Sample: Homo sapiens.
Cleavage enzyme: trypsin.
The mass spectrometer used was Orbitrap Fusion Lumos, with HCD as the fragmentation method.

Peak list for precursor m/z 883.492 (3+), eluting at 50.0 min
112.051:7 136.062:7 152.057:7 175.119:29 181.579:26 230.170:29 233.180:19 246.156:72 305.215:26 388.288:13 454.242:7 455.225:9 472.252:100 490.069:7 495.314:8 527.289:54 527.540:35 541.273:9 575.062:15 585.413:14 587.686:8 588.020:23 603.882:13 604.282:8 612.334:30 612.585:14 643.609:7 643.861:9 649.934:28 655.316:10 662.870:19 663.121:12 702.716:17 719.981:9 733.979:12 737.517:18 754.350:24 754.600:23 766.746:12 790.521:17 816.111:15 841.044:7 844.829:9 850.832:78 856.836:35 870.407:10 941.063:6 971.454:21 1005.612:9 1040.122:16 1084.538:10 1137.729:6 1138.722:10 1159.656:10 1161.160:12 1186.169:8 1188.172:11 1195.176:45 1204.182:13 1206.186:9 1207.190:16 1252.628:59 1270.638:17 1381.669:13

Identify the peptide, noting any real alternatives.
(tmtpro)-K(tmtpro)K(tmtpro)EPAITSQNS(ph)PEAR
Posterior probability: 99%

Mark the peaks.
175.119 → y1
246.156 → y2
305.215 → tag ion
454.242 → y4-H2O
455.225 → y4-NH3
472.252 → y4
541.273 → y5-H3PO4
585.413 → b2 2+
649.934 → b3 2+
655.316 → y6-H3PO4
733.979 → b5 2+
737.517 → b1
790.521 → b6 2+
841.044 → b7 2+
850.832 → precursor-H3PO4 3+
870.407 → y8-H3PO4
971.454 → y9-H3PO4
1005.612 → b10 2+
1040.122 → b11-H3PO4 2+
1084.538 → y10-H3PO4
1252.628 → y12-H3PO4
1381.669 → y13-H3PO4

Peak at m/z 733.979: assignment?
Identity of m/z 733.979: b5 2+ - the first 5 residues (KKEPA), charge 2+.